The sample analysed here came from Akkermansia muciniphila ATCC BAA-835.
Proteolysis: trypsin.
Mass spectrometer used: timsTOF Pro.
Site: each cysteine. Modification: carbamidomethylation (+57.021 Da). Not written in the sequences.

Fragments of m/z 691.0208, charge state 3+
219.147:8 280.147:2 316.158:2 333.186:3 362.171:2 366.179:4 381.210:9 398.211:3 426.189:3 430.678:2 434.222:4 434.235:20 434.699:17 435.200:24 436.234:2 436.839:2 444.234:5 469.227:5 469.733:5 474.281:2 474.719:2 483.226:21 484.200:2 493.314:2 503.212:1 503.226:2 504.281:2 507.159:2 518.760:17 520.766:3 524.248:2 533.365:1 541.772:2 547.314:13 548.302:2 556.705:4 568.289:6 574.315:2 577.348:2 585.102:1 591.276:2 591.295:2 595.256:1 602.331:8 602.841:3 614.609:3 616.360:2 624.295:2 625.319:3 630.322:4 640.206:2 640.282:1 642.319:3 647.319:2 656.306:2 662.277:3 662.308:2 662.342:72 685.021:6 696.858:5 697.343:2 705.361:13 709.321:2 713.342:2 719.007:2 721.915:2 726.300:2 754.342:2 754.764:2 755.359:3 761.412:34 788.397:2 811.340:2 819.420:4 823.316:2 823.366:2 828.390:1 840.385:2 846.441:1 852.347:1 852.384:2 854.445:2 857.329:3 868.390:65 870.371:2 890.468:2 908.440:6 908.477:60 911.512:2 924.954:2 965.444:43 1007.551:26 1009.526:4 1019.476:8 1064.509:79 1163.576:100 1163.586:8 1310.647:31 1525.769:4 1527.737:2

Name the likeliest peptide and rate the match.
DIHPQYNPVVFVDITTGR
Chance of being right: 0.99

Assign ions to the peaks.
333.186 -> y3+ +TGR | 434.235 -> y4+ +T | 547.314 -> y5+ +I | 662.342 -> y6+ +D | 761.412 -> y7+ +V | 381.210 -> y7++ | 908.477 -> y8+ +F | 1007.551 -> y9+ +V | 504.281 -> y9++ | 602.331 -> y11++ +PV | 366.179 -> b3+ +DIH | 591.295 -> b5+ +PQ | 754.342 -> b6+ +Y | 868.390 -> b7+ +N | 434.699 -> b7++ | 965.444 -> b8+ +P | 483.226 -> b8++ | 1064.509 -> b9+ +V | 1163.586 -> b10+ +V | 1310.647 -> b11+ +F | 705.361 -> b12++ +V | 819.420 -> b14++ +DI | 316.158 -> y3-NH3+ | 890.468 -> y8-H2O+ | 426.189 -> b7-NH3++ | 474.719 -> b8-NH3++ | 524.248 -> b9-NH3++ | 647.319 -> b11-NH3++ | 696.858 -> b12-NH3++ | 685.021 -> precursor-H2O+++ | 362.171 -> int. FVD | 503.226 -> int. PQYN

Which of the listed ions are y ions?
y3, y4, y5, y6, y7, y8, y9 and y11.

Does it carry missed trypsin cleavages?
It has none.